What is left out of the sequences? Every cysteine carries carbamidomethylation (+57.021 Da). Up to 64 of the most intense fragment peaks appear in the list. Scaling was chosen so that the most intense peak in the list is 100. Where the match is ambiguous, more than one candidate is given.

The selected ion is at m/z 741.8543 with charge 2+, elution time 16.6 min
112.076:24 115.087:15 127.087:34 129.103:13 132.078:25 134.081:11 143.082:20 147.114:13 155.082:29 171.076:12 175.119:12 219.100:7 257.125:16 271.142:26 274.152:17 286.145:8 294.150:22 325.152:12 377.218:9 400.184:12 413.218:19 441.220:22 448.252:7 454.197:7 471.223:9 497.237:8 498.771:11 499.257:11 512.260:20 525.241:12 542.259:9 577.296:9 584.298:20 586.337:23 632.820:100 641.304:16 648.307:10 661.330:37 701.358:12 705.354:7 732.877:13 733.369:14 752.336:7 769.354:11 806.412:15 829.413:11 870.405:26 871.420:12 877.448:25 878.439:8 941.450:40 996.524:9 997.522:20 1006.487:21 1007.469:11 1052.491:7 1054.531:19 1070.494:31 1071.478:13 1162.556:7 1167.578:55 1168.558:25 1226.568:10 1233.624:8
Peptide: AANK[Formyl]EATQEAFM[Oxidation]K, very likely, 90%
Calculated monoisotopic mass: 1481.6820 Da
Cleavages seen: 11 of 12
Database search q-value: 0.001
Protein: Fructose-bisphosphate aldolase B (ALDOB, P05062)
Position in protein: 318-330
Organism: Homo sapiens
Identified fragments: a2 = 115.087 | y1-18 = 129.103 | b2 = 143.082 | y1 = 147.114 | b3 = 257.125 | y2 = 294.150 | y3-64 = 377.218 | int. NK[Formyl]E = 400.184 | b4 = 413.218 | y3 = 441.220 | y8^2 = 471.223 | y4 = 512.260 | b5-17 = 525.241 | b5 = 542.259 | y5 = 641.304 | y6-17 = 752.336 | y6 = 769.354 | y7-64 = 806.412 | y7 = 870.405 | y8-64 = 877.448 | y8 = 941.450 | y9-64 = 1006.487 | y9-18 = 1052.491 | y9 = 1070.494 | y10 = 1226.568

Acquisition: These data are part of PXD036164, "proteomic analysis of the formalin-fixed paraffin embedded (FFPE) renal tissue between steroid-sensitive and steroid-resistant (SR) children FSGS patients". In terms of species, the sample is from Homo sapiens. Sample details: material: kidney biopsy, formalin-fixed paraffin-embedded; clinical group: focal segmental glomerulosclerosis (children). Enzyme used for proteolysis: trypsin. These are HCD spectra acquired on Q Exactive HF.